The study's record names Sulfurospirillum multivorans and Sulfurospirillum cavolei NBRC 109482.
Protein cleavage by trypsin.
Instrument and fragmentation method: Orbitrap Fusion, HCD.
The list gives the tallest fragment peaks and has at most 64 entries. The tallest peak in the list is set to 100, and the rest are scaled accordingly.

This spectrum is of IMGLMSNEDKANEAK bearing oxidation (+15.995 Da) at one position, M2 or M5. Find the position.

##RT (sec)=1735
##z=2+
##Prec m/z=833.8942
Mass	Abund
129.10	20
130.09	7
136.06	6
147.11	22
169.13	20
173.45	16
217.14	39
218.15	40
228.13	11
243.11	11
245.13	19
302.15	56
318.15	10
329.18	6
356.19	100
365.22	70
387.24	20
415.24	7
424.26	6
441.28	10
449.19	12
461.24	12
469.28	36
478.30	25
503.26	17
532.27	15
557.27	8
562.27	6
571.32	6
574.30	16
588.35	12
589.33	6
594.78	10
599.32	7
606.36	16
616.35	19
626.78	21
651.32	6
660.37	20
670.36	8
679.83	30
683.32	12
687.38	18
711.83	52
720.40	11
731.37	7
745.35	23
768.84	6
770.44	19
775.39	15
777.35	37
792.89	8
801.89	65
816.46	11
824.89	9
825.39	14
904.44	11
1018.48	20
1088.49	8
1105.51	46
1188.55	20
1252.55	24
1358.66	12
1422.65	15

The site is M5, and the peptide is written IMGLM[+15.9949]SNEDKANEAK. With the modification on M5 there is a fit to b3 at 302.15, y13++ at 711.83 and y11 at 1252.55; with it on M2 there is not.

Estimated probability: 99%
What each peak is: y1-H2O = 129.10, y1-NH3 = 130.09, y1 = 147.11, a2 = 217.14, y2 = 218.15, b2 = 245.13, b3 = 302.15, int GLM[+15.9949] = 318.15, y3-H2O = 329.18, a4 = 387.24, b4 = 415.24, int MGLM[+15.9949] = 449.19, y4 = 461.24, y5 = 532.27, b5 = 562.27, b11-H2O++ = 594.78, y11++ = 626.78, y12-CH4SO++ = 651.32, y6 = 660.37, y13-CH4SO++ = 679.83, y12++ = 683.32, y13++ = 711.83, y14-CH4SO++ = 745.35, y14-NH3++ = 768.84, y7 = 775.39, y14++ = 777.35, precursor-CH4SO++ = 801.89, precursor-H2O++ = 824.89, precursor-NH3++ = 825.39, y8 = 904.44, y9 = 1018.48, y10-NH3 = 1088.49, y10 = 1105.51, b11-H2O = 1188.55, y11 = 1252.55, y13-CH4SO = 1358.66, y13 = 1422.65